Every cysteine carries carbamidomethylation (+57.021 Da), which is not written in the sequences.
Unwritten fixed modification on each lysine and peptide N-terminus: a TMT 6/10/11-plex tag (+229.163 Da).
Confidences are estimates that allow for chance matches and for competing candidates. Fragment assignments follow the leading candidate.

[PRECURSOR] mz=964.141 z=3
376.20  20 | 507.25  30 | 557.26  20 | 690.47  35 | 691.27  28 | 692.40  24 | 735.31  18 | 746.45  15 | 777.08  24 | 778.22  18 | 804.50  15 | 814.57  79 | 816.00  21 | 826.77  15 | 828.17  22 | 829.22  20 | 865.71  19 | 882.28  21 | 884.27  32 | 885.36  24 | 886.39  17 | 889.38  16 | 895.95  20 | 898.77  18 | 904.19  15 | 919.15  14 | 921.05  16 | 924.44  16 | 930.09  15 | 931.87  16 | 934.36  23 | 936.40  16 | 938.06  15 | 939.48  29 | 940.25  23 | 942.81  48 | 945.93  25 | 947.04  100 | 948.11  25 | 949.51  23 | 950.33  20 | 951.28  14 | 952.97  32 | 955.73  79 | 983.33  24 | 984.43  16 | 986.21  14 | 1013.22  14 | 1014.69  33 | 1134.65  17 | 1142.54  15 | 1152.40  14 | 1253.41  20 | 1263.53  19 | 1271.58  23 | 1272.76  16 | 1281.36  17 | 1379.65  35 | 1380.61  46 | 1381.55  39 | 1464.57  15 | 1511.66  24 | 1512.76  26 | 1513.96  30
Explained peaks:
690.47 y13++
1379.65 y13
884.27 y8
507.25 b8++
939.48 y17++
1512.76 b12 13C
983.33 y9
1511.66 b12
882.28 b7
1253.41 b10-NH3
557.26 b3
984.43 y9 13C
1142.54 b9
1013.22 b8
Peptide matches:
  TPEGPGNMEQIQPEGIVGSMEHPAR (good)
Modifications: only the fixed ones
Chemical formula: C119[13C]4H197N34[15N]O41S2
Monoisotopic mass: 2889.3952 Da
Backbone bonds with an ion: 7 of 24
Protein: Glutamate-rich protein 5 (ERICH5, Q6P6B1)
Protein positions: 289-313
Species: Homo sapiens
Order not shown by the fragments: T1-E3, G4-N7, Q10-Q12, P13-I16, G18-R25

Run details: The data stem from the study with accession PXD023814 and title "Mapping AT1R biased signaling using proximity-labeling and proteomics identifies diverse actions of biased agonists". Sample source (organism): Homo sapiens. Conditions of this sample: material: cells (streptavidin-enriched proximity-labeled proteins); genotype: doxycycline-inducible AT1R-APEX overexpression; extract: biotin-streptavidin enrichment; method: TMT multiplexed labeling, Orbitrap. Digested with trypsin. Fragmentation | CID. MS2 resolution: low (0.5 m/z tolerance).